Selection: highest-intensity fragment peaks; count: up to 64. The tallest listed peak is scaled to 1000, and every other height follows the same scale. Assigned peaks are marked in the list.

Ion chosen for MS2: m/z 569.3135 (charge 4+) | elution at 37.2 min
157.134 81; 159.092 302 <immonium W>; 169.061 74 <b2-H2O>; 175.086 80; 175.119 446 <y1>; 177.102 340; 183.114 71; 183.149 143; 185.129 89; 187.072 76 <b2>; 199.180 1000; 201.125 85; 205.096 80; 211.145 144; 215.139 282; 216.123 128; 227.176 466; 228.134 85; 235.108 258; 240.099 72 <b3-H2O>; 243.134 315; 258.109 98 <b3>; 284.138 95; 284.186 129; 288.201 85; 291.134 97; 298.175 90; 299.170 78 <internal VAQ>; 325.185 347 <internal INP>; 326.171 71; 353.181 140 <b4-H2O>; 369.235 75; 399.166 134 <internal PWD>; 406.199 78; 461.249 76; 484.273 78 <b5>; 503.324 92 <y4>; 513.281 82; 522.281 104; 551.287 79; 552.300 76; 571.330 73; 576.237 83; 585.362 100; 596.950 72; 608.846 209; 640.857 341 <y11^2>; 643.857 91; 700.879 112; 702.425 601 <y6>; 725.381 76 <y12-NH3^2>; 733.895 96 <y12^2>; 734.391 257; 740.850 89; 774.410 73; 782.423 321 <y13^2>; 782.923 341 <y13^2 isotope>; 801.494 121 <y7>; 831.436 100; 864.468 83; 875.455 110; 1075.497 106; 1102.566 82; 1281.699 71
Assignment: EGAILINPWDINHVAQSIKR, 0.99
Molecular formula: C102H164N30O29
Monoisotopic mass: 2273.2280 Da
Bond coverage: 10 of 19
From protein: Trehalose synthase complex regulatory subunit TPS3 (TPS3, P38426)
Order not fixed by the main ion series: E1-G2, I6-N7, D10-H13, A15-Q16, S17-K19

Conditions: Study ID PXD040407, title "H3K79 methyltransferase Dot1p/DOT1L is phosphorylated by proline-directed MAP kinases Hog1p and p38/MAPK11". Sample source (organism): Saccharomyces cerevisiae. The study maps sites on the H3K79 methyltransferase Dot1p that are phosphorylated by the MAP kinase Hog1p, using in vitro kinase assays with dead-kinase controls (Hog1p-K52R, Hog1p-D144A) to rule out co-purified kinases. This entry holds one run: Dot1p purified from a yeast hog1 slt2 double-knockout strain. Peptides analysed by nano-LC-MS/MS with HCD on an Orbitrap (Q Exactive). Conditions of this sample: material: purified Dot1p protein (gel band). Digestion protease: trypsin. The mass spectrometer used for acquisition was Q Exactive HF.